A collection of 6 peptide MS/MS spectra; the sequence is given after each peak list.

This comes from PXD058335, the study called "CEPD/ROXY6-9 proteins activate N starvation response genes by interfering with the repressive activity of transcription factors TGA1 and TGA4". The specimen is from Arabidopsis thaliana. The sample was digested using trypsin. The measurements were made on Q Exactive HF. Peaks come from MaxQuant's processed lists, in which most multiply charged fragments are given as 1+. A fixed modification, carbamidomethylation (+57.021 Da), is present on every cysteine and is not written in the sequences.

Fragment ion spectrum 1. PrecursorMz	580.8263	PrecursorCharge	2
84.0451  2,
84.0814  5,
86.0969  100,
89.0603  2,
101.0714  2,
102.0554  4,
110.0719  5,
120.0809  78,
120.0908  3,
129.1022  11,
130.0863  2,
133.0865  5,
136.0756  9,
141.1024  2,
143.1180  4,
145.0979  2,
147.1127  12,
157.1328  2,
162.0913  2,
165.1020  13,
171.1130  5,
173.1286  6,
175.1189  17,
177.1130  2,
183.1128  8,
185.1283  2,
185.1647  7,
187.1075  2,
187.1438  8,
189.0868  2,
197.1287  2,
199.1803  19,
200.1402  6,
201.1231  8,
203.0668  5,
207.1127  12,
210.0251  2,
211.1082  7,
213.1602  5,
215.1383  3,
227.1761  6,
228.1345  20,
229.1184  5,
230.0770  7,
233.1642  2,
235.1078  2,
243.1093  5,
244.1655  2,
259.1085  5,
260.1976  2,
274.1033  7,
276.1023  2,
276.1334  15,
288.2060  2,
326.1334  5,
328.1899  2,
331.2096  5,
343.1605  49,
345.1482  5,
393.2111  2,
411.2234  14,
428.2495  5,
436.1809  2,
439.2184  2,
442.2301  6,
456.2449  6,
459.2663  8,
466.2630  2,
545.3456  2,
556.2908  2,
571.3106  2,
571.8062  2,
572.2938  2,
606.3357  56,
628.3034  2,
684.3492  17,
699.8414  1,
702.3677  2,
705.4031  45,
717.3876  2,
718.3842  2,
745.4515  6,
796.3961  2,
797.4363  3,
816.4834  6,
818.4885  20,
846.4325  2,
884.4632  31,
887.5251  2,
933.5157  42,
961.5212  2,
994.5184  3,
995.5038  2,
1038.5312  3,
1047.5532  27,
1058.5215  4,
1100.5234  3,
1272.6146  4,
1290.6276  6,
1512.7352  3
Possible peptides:
* INDLVFQGVR - 0.99
Modified residues: none; Molecular formula: C52H85N15O15; Monoisotopic mass: 1159.6350 Da; Intensity explained: 62%; Measured neutral mass: 1159.638 Da; Order not fixed by the main ion series: G8-V9
Peak annotations:
175.1189	y1 +R
331.2096	y3 +GV
459.2663	y4 +Q
606.3357	y5 +F
705.4031	y6 +V
818.4885	y7 +L
933.5157	y8 +D
1047.5532	y9 +N
228.1345	b2 +IN
343.1605	b3 +D
456.2449	b4 +L
211.1082	b2-NH3
326.1334	b3-NH3
439.2184	b4-NH3
200.1402	a2
428.2495	a4
185.1647	int. LV-CO
201.1231	int. DL-CO
213.1602	int. LV
229.1184	int. DL
230.0770	int. ND
276.1334	int. FQ
442.2301	int. NDLV
84.0451	imm(Q-NH3)
86.0969	imm(L/I)
101.0714	imm(Q)
120.0809	imm(F)

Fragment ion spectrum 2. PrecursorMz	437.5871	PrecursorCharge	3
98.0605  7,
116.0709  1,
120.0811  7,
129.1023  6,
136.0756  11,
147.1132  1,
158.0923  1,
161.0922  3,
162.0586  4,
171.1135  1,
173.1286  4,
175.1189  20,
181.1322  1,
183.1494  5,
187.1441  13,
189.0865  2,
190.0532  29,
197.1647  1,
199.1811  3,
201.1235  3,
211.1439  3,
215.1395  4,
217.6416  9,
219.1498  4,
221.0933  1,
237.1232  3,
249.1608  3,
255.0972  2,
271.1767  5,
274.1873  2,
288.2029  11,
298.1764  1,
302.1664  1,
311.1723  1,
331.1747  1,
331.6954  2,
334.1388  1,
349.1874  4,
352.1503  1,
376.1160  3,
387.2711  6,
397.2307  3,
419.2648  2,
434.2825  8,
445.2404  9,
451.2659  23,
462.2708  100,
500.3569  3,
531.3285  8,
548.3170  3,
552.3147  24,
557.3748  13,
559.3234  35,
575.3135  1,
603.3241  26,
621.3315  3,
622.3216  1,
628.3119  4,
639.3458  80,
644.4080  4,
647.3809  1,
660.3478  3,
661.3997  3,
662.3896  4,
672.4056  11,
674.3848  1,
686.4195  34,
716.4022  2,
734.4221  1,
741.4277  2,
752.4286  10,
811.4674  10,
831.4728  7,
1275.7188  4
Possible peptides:
* KGYIPLSTYLR - 0.99
Modified residues: none; Molecular formula: C62H99N15O16; Monoisotopic mass: 1309.7394 Da; Intensity explained: 62%; Measured neutral mass: 1309.739 Da; Order not fixed by the main ion series: K1-Y3
Peak annotations:
175.1189	y1 +R
288.2029	y2 +L
451.2659	y3 +Y
552.3147	y4 +T
639.3458	y5 +S
752.4286	y6 +L
349.1874	b3 +KGY
462.2708	b4 +I
559.3234	b5 +P
672.4056	b6 +L
158.0923	y1-NH3
271.1767	y2-NH3
621.3315	y5-H2O
622.3216	y5-NH3
311.1723	y5-H2O++
734.4221	y6-H2O
831.4728	y7-H2O
331.1747	b3-H2O
445.2404	b4-NH3
741.4277	b7-H2O
531.3285	a5
644.4080	a6
161.0922	int. ST-CO
173.1286	int. LS-CO
183.1494	int. IP-CO
189.0865	int. ST
201.1235	int. LS
211.1439	int. IP
221.0933	int. GY
298.1764	int. PLS
334.1388	int. STY-H2O
352.1503	int. STY
136.0756	imm(Y)

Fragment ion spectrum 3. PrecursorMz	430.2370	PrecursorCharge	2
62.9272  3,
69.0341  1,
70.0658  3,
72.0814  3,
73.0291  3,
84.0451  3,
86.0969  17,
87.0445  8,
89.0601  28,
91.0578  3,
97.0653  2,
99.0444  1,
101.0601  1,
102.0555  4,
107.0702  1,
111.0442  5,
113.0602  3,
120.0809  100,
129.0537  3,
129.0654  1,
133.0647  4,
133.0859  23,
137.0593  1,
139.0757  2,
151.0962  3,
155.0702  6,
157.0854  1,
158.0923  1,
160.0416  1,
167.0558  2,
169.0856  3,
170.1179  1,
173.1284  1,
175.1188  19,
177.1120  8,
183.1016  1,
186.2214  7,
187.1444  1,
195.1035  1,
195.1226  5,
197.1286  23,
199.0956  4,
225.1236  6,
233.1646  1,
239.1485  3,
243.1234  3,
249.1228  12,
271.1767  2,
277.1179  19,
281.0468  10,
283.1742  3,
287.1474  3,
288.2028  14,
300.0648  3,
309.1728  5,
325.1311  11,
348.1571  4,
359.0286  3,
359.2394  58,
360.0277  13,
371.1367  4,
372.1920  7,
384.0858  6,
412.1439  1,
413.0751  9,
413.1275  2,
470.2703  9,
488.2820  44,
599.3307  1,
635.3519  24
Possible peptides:
* [Gln->pyro-Glu]-QLFEALR - 0.98
Modified residues: cyclisation to pyroglutamate on the N-terminus; Molecular formula: C40H62N10O11; Monoisotopic mass: 858.4600 Da; Intensity explained: 63%; Measured neutral mass: 858.459 Da; Order not fixed by the main ion series: Q1-L2
Peak annotations:
175.1188	y1 +R
288.2028	y2 +L
359.2394	y3 +A
488.2820	y4 +E
635.3519	y5 +F
225.1236	b2 +[Gln->pyro-Glu]-QL
372.1920	b3 +F
158.0923	y1-NH3
271.1767	y2-NH3
470.2703	y4-H2O
309.1728	y5-H2O++
84.0451	a1
197.1286	a2
249.1228	int. FE-CO
277.1179	int. FE
348.1571	int. FEA
86.0969	imm(L/I)
102.0555	imm(E)
120.0809	imm(F)

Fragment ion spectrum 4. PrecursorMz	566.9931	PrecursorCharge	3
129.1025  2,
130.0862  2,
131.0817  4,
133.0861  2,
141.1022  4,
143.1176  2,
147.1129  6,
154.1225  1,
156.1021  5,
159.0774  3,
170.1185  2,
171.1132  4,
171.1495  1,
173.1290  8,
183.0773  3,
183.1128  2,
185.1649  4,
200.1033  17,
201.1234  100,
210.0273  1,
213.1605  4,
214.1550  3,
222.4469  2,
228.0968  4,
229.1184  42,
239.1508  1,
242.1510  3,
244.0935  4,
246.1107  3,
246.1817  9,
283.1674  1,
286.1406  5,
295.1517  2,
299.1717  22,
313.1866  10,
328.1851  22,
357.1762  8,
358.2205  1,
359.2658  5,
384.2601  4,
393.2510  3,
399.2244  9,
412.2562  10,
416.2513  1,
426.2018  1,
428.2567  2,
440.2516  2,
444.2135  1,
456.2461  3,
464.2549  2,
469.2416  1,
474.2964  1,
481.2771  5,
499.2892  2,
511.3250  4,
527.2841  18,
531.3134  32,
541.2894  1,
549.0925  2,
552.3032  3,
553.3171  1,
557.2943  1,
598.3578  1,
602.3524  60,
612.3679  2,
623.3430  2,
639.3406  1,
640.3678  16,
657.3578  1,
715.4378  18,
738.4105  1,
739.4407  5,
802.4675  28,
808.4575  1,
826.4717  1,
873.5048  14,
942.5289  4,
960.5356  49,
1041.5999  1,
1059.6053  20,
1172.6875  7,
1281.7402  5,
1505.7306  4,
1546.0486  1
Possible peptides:
* DIVAQIVSASIAGDIVK - 0.99
Modified residues: none; Molecular formula: C75H131N19O25; Monoisotopic mass: 1697.9564 Da; Intensity explained: 87%; Measured neutral mass: 1697.957 Da; Order not fixed by the main ion series: D1-I2
Peak annotations:
147.1129	y1 +K
246.1817	y2 +V
359.2658	y3 +I
474.2964	y4 +D
531.3134	y5 +G
602.3524	y6 +A
715.4378	y7 +I
358.2205	y7++
802.4675	y8 +S
873.5048	y9 +A
960.5356	y10 +S
1059.6053	y11 +V
1172.6875	y12 +I
229.1184	b2 +DI
328.1851	b3 +V
399.2244	b4 +A
527.2841	b5 +Q
640.3678	b6 +I
739.4407	b7 +V
826.4717	b8 +S
129.1025	y1-H2O
130.0862	y1-NH3
942.5289	y10-H2O
1041.5999	y11-H2O
623.3430	b6-NH3
808.4575	b8-H2O
201.1234	a2
499.2892	a5
612.3679	a6
131.0817	int. SA-CO
143.1176	int. VA-CO
159.0774	int. SA
171.1132	int. VA
185.1649	int. IV-CO
200.1033	int. AQ
213.1605	int. IV
214.1550	int. QI-CO
228.0968	int. SAS-H2O
242.1510	int. QI
244.0935	int. AGD
246.1107	int. SAS
286.1406	int. GDI
299.1717	int. VAQ
313.1866	int. AQI
357.1762	int. IAGD
412.2562	int. IVAQ

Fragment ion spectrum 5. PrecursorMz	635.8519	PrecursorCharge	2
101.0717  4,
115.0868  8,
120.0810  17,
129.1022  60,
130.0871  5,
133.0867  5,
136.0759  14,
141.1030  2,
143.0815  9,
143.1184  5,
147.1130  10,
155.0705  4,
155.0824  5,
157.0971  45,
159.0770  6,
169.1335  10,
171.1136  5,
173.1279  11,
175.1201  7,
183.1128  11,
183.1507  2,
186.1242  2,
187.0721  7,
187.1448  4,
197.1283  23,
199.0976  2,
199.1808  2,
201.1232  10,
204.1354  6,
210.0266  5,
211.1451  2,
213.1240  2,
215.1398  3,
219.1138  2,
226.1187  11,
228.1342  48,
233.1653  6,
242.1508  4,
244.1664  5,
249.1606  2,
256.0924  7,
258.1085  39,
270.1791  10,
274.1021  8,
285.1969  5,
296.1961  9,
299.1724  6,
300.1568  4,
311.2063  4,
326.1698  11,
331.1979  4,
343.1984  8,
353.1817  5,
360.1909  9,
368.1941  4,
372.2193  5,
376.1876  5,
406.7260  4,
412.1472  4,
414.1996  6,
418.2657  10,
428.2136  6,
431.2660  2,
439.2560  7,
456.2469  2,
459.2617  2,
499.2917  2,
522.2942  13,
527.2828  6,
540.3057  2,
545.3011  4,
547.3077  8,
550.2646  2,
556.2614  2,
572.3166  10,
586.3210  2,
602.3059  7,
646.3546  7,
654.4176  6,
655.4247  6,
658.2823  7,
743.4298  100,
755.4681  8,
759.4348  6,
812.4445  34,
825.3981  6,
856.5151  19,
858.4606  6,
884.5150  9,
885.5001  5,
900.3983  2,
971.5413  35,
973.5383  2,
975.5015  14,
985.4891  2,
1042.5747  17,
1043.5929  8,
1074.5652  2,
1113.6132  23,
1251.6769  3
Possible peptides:
* GVAADLPVELTGK as its M+1 isotope - 0.90
Modified residues: none; Molecular formula: C56H96N14O19; Monoisotopic mass: 1268.6976 Da; Intensity explained: 59%; Measured neutral mass: 1269.689 Da (M+1 peak); Order not fixed by the main ion series: G1-V2, P7-V8, L10-T11
Peak annotations:
147.1130	y1 +K
204.1354	y2 +G
418.2657	y4 +LT
547.3077	y5 +E
743.4298	y7 +PV
372.2193	y7++
856.5151	y8 +L
971.5413	y9 +D
1042.5747	y10 +A
1113.6132	y11 +A
157.0971	b2 +GV
228.1342	b3 +A
299.1724	b4 +A
414.1996	b5 +D
527.2828	b6 +L
130.0871	y1-NH3
186.1242	y2-H2O
129.1022	a2
499.2917	a6
115.0868	int. AA-CO
143.0815	int. AA
143.1184	int. VA-CO
159.0770	int. TG
169.1335	int. PV-CO
171.1136	int. VA
183.1507	int. LP-CO
187.0721	int. AD
187.1448	int. LT-CO
197.1283	int. PV
211.1451	int. LP
215.1398	int. LT
242.1508	int. VAA
258.1085	int. AAD
300.1568	int. ADL
326.1698	int. DLP
439.2560	int. LPVE
540.3057	int. PVELT

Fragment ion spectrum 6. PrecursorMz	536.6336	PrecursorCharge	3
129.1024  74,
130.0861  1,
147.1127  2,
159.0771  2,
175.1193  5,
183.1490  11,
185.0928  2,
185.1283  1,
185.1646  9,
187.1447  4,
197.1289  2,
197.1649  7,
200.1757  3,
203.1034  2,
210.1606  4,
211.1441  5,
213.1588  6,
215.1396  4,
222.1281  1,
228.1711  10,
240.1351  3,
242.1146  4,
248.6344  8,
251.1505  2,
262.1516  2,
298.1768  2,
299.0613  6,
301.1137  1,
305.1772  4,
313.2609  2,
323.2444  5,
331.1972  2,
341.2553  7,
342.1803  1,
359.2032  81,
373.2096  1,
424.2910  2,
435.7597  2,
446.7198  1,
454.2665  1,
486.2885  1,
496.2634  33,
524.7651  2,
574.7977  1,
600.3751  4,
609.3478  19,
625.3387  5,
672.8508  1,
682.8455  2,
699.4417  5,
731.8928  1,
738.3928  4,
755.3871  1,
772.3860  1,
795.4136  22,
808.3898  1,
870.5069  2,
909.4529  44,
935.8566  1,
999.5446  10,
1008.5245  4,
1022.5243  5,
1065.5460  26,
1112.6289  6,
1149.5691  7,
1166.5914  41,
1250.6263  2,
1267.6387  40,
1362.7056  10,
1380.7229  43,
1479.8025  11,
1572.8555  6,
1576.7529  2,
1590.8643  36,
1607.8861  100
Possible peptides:
* KVLTTGVNGELHPSR - 0.99
Modified residues: none; Molecular formula: C69H118N22O22; Monoisotopic mass: 1606.8791 Da; Intensity explained: 78%; Measured neutral mass: 1606.879 Da; Order not fixed by the main ion series: none
Peak annotations:
175.1193	y1 +R
262.1516	y2 +S
359.2032	y3 +P
496.2634	y4 +H
248.6344	y4++
609.3478	y5 +L
305.1772	y5++
738.3928	y6 +E
795.4136	y7 +G
909.4529	y8 +N
1008.5245	y9 +V
1065.5460	y10 +G
1166.5914	y11 +T
1267.6387	y12 +T
1380.7229	y13 +L
1479.8025	y14 +V
228.1711	b2 +KV
341.2553	b3 +L
600.3751	b6 +TTG
699.4417	b7 +V
870.5069	b9 +NG
435.7597	b9++
999.5446	b10 +E
1112.6289	b11 +L
342.1803	y3-NH3
446.7198	y8-NH3++
524.7651	y10-NH3++
1149.5691	y11-NH3
574.7977	y11-H2O++
1250.6263	y12-NH3
1362.7056	y13-H2O
731.8928	y14-NH3++
210.1606	b2-H2O
211.1441	b2-NH3
323.2444	b3-H2O
424.2910	b4-H2O
200.1757	a2
313.2609	a3
1607.8861	p
159.0771	int. TG
185.0928	int. PS
185.1646	int. VL-CO
187.1447	int. LT-CO
197.1289	int. LT-H2O
203.1034	int. TT
213.1588	int. VL
215.1396	int. LT
251.1505	int. LH
301.1137	int. NGE
373.2096	int. LTTG